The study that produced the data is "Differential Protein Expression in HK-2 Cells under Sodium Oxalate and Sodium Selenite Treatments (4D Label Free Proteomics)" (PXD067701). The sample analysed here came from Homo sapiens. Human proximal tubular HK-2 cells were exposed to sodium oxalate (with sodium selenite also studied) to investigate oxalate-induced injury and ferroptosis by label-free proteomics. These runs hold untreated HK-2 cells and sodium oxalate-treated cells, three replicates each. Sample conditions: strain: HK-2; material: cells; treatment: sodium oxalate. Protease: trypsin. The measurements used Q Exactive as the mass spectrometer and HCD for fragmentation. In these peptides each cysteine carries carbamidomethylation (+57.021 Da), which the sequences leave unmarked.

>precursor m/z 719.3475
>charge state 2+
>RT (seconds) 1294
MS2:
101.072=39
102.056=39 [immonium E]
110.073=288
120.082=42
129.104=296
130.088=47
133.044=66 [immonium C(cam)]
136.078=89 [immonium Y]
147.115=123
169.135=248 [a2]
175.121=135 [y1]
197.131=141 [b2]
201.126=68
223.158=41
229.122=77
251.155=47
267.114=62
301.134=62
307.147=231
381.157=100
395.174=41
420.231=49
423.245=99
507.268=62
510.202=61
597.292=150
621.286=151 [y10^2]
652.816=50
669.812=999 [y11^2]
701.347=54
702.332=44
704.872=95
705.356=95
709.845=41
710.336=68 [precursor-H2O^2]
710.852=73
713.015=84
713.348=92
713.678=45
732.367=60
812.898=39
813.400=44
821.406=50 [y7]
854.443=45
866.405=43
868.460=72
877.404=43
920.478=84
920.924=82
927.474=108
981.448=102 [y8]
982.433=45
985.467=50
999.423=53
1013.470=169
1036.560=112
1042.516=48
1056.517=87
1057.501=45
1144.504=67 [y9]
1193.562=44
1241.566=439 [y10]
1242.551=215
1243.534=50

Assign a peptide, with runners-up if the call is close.
VPPYCTEESLSR [0.99]

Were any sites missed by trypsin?
Zero.

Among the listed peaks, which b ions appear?
b2.